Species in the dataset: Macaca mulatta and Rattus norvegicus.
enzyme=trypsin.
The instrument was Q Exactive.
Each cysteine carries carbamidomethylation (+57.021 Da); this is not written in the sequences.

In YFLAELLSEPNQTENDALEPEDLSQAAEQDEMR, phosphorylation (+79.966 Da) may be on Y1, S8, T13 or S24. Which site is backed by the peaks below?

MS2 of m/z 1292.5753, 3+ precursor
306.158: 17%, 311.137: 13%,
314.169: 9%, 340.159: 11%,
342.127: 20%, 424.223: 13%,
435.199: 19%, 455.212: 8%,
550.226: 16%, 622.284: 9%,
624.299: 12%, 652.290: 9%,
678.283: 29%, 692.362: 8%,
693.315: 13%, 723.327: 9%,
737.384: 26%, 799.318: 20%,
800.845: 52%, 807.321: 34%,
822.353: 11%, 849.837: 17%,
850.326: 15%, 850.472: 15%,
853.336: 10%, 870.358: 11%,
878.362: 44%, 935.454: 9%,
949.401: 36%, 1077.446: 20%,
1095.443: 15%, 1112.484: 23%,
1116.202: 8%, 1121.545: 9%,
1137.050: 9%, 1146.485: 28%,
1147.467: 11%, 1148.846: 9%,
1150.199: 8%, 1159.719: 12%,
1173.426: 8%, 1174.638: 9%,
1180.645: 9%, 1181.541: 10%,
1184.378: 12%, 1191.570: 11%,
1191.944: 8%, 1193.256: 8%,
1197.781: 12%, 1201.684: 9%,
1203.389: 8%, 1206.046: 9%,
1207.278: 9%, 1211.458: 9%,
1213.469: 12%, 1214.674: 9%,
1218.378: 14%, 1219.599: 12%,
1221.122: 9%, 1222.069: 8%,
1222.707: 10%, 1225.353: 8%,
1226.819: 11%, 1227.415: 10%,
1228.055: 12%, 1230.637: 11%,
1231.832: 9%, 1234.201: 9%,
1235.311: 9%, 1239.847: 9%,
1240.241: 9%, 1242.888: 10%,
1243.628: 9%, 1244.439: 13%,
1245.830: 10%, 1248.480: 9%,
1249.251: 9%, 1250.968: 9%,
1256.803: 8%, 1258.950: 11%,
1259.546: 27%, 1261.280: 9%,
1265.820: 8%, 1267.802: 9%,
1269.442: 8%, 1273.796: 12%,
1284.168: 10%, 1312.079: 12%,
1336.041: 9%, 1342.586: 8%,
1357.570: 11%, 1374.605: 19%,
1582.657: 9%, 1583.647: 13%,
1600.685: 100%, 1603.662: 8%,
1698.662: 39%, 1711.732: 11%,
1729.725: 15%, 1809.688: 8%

The residue carrying it is S24: YFLAELLSEPNQTENDALEPEDLS[+79.9663]QAAEQDEMR. Compatible with y14^2 at 849.837, y10 at 1244.439 and y14 at 1698.662: S24. Not compatible: T13. For y14^2 at 849.837, y10 at 1244.439 and y14 at 1698.662, S24 gives a match and placement on S8 gives none. Take b6 at 737.384, y14^2 at 849.837 and y14 at 1698.662: this evidence fits S24 and not Y1.

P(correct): 90%
Interpreted peaks: y2 306.158, y3 435.199, y4 550.226, y5 678.283, y6 807.321, y7 878.362, y8 949.401, y9 1077.446, y10 1244.439, y14 1698.662, y14^2 849.837, b2 311.137, b3 424.223, b5 624.299, b6 737.384, b7 850.472, y10-H3PO4 1146.485, y10-NH3 1227.415, y11-H3PO4 1259.546, y12-H3PO4 1374.605, y14-H3PO4 1600.685, y14-H3PO4^2 800.845, y15-H3PO4 1729.725, y15-H2O 1809.688, LAE internal 314.169, PNQ internal 340.159, PED internal 342.127, PEDL internal 455.212